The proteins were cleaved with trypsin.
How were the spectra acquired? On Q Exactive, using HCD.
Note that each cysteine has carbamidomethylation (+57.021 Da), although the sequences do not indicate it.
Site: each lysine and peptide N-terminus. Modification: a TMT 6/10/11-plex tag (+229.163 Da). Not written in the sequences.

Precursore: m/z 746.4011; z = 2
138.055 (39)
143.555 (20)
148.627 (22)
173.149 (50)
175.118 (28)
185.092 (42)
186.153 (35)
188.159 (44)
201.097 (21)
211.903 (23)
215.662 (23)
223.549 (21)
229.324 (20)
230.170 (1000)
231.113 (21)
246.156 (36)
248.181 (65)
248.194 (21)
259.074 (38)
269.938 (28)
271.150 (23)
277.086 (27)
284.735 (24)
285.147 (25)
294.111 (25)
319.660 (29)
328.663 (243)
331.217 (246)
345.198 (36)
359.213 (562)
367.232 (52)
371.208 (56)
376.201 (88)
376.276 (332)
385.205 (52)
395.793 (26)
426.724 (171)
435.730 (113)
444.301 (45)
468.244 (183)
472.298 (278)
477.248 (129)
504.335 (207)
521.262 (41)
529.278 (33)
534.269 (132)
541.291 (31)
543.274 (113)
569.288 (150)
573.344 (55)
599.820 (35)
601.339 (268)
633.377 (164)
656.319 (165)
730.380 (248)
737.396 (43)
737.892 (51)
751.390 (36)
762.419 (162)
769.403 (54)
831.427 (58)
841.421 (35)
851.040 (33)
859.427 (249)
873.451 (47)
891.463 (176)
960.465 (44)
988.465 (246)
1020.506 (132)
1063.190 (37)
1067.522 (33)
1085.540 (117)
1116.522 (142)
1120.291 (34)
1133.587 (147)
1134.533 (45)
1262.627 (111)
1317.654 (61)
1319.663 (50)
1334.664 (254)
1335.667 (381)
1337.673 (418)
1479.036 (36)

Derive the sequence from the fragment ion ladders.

Charge 2+ and m/z 746.4011 put the neutral mass of the precursor at 1490.788 Da.

Start at 19.018 (water plus a proton) and follow the y series from the C-terminus:
y1 376.276: +357.258 = K(+229.16)
y2 504.335: +128.059 = Q
y3 633.377: +129.042 = E
y4 762.419: +129.042 = E
y5 891.463: +129.044 = E
y6 1020.506: +129.043 = E
y7 1133.587: +113.081 = L/I
End of the y ladder to MH+: 358.21 = E with the terminal +229.16

b ladder, read from the N-terminal end, beginning with a proton (1.007):
b1 359.213: +358.206 = E with the terminal +229.16
b2 472.298: +113.085 = L/I
b3 601.339: +129.041 = E
b4 730.380: +129.041 = E
b5 859.427: +129.047 = E
b6 988.465: +129.038 = E
b7 1116.522: +128.057 = Q
Difference between MH+ less water and the last b ion: 357.26 = K(+229.16)

The peptide comes out as ELEEEEQK, calculated mass 1490.787 Da. The ladders do not distinguish L from I.

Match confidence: 99%
Annotated peaks: whole tag = 230.17; a1 = 331.22; b1 = 359.21; y1 = 376.28; a2 = 444.30; b2 = 472.30; y2 = 504.34; a3 = 573.34; b3 = 601.34; y3 = 633.38; b4 = 730.38; parent-H2O++ = 737.40; parent-NH3++ = 737.89; y4 = 762.42; a5 = 831.43; b5-H2O = 841.42; b5 = 859.43; y5-H2O = 873.45; y5 = 891.46; b6 = 988.47; y6 = 1020.51; b7 = 1116.52; y7 = 1133.59